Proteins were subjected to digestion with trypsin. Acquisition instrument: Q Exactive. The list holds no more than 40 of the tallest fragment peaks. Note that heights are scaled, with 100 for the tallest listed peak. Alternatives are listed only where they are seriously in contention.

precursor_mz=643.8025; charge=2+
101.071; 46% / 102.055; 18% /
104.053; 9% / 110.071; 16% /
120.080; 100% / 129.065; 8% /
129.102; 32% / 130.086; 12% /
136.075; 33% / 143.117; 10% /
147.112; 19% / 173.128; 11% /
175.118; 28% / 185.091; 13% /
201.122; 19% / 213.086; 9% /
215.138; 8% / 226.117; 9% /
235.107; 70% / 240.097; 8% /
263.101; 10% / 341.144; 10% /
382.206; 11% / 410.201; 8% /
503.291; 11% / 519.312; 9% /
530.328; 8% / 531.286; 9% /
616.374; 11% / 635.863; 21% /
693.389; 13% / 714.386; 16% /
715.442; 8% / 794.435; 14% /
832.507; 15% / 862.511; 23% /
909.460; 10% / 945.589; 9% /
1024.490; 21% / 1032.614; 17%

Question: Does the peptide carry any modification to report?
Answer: No.

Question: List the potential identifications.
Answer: DFDDTYELIR, high

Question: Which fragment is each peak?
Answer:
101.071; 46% ? / 102.055; 18% imm. E /
104.053; 9% ? / 110.071; 16% ? /
120.080; 100% imm. F / 129.065; 8% ? /
129.102; 32% ? / 130.086; 12% ? /
136.075; 33% imm. Y / 143.117; 10% ? /
147.112; 19% ? / 173.128; 11% ? /
175.118; 28% y1 / 185.091; 13% ? /
201.122; 19% ? / 213.086; 9% ? /
215.138; 8% ? / 226.117; 9% ? /
235.107; 70% a2 / 240.097; 8% ? /
263.101; 10% b2 / 341.144; 10% ? /
382.206; 11% ? / 410.201; 8% ? /
503.291; 11% ? / 519.312; 9% ? /
530.328; 8% y4 / 531.286; 9% ? /
616.374; 11% ? / 635.863; 21% ? /
693.389; 13% y5 / 714.386; 16% ? /
715.442; 8% ? / 794.435; 14% y6 /
832.507; 15% ? / 862.511; 23% ? /
909.460; 10% y7 / 945.589; 9% ? /
1024.490; 21% y8 / 1032.614; 17% ?
Likely co-fragmented peptide: DPQLSLISATIK, 2+, precursor 643.37. Ions: y1 147.112, b2 213.086, b3 341.144, y5 519.312, y8 832.507, y9 945.589